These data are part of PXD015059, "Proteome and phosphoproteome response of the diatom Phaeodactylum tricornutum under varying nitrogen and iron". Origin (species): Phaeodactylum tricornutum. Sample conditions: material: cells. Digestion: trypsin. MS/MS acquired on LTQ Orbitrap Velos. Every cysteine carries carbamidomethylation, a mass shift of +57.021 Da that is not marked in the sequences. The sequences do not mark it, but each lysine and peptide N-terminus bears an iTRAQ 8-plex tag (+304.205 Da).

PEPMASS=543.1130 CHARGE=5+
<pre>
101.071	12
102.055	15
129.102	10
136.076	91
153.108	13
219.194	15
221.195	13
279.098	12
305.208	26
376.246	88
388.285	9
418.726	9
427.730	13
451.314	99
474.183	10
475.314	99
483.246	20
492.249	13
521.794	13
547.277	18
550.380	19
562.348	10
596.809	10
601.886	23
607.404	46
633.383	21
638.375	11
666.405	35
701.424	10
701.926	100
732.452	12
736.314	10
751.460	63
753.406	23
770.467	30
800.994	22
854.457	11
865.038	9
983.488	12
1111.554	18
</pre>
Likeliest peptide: AVYDTEQVVAEKYGVK
How sure: 0.99
Next best: none
Mods: only the fixed ones
Formula: C102[13C]21H199N28[15N]3O36
Organism: Phaeodactylum tricornutum
Precursor neutral mass: 2710.529 Da
Ions assigned: {"451.314": "y1", "550.380": "y2", "607.404": "y3", "770.467": "y4", "601.886": "y5++", "666.405": "y6++", "701.926": "y7++", "751.460": "y8++", "800.994": "y9++", "865.038": "y10++", "376.246": "b1", "475.314": "b2", "638.375": "b3", "753.406": "b4", "854.457": "b5", "983.488": "b6", "1111.554": "b7", "279.098": "int. YD", "474.183": "int. DTEQ", "562.348": "int. EK", "633.383": "int. AEK", "732.452": "int. VAEK", "101.071": "imm(Q)", "102.055": "imm(E)", "136.076": "imm(Y)"}